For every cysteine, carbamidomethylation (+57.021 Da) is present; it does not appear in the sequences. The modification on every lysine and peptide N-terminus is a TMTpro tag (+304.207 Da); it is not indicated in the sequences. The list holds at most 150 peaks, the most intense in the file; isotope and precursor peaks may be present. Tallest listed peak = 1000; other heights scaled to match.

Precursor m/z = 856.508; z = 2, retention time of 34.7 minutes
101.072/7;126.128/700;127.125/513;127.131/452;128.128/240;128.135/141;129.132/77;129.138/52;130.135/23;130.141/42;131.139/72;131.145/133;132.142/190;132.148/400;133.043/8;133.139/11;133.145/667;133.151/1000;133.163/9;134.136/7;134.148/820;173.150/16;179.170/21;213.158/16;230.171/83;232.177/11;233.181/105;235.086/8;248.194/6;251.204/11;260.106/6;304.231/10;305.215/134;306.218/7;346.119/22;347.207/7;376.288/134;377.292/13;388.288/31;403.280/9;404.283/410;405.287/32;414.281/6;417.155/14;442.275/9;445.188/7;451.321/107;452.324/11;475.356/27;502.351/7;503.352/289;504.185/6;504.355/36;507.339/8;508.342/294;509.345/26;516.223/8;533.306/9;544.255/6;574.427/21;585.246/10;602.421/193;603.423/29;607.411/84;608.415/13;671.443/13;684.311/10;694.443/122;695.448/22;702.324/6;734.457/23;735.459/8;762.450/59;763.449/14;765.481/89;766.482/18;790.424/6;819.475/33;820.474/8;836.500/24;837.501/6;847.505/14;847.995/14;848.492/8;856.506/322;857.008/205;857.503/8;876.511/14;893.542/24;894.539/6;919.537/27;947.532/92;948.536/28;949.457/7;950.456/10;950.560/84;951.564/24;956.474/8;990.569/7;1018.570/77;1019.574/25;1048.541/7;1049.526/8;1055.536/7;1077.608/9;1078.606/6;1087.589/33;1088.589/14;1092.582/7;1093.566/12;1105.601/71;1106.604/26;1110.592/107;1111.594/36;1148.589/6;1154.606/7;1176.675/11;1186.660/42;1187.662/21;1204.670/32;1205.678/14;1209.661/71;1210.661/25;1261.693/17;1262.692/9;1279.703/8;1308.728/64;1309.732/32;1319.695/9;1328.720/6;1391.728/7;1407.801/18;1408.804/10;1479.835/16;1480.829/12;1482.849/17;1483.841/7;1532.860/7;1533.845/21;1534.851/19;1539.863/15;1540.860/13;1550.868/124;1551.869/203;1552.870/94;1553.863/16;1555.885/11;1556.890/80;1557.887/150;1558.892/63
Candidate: VVVCGQASVGK (confidence 0.99)
Formula: C62[13C]14H132N16[15N]4O21S
Calculated monoisotopic mass: 1710.9948 Da
Share of listed intensity explained: 87%
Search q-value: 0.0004
Source protein: NF-kappa-B inhibitor-interacting Ras-like protein 2 (NKIRAS2, Q9NYR9)
Position in protein: 7-17
Taxon: Homo sapiens
Measured neutral mass: 1711.001 Da
Stretches of unproven order: none
Explained peaks: 101.072 imm Q, 126.128 reporter, 127.125 reporter, 127.131 reporter, 128.128 reporter, 128.135 reporter, 129.132 reporter, 129.138 reporter, 130.135 reporter, 130.141 reporter, 131.139 reporter, 131.145 reporter, 132.142 reporter, 132.148 reporter, 133.043 imm C(cam), 133.139 reporter, 133.145 reporter, 133.151 reporter, 134.148 reporter, 260.106 int VC, 305.215 whole tag, 306.218 whole tag iso1, 346.119 int CGQ, 376.288 a1, 377.292 a1 iso1, 404.283 b1, 405.287 b1 iso1, 417.155 int CGQA, 445.188 int VCGQ, 451.321 y1, 452.324 y1 iso1, 475.356 a2, 503.352 b2, 504.355 b2 iso1, 508.342 y2, 509.345 y2 iso1, 574.427 a3, 602.421 b3, 603.423 b3 iso1, 607.411 y3, 608.415 y3 iso1, 694.443 y4, 695.448 y4 iso1, 734.457 a4, 735.459 a4 iso1, 762.450 b4, 763.449 b4 iso1, 765.481 y5, 766.482 y5 iso1, 819.475 b5, 820.474 b5 iso1, 847.505 precursor-H2O++, 847.995 precursor-NH3++, 848.492 precursor-NH3++ iso1, 856.506 precursor++, 857.008 precursor++ iso1, 857.503 precursor++ iso2, 876.511 y6-NH3, 893.542 y6, 894.539 y6 iso1, 919.537 a6, 947.532 b6, 948.536 b6 iso1, 950.560 y7, 951.564 y7 iso1, 990.569 a7, 1018.570 b7, 1019.574 b7 iso1, 1077.608 a8, 1078.606 a8 iso1, 1087.589 b8-H2O, 1088.589 b8-H2O iso1, 1092.582 y8-H2O, 1093.566 y8-NH3, 1105.601 b8, 1106.604 b8 iso1, 1110.592 y8, 1111.594 y8 iso1, 1176.675 a9, 1186.660 b9-H2O, 1187.662 b9-H2O iso1, 1204.670 b9, 1205.678 b9 iso1, 1209.661 y9, 1210.661 y9 iso1, 1261.693 b10, 1262.692 b10 iso1, 1308.728 y10, 1309.732 y10 iso1

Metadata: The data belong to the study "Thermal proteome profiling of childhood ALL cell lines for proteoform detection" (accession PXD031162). The sample originates from Homo sapiens. The sample: material: cells; health: childhood B cell precursor acute lymphoblastic leukemia; extract: soluble protein after heat treatment; fraction: 56. The protein sample was treated with trypsin for digestion. MS instrument: Q Exactive HF | fragmentation: HCD.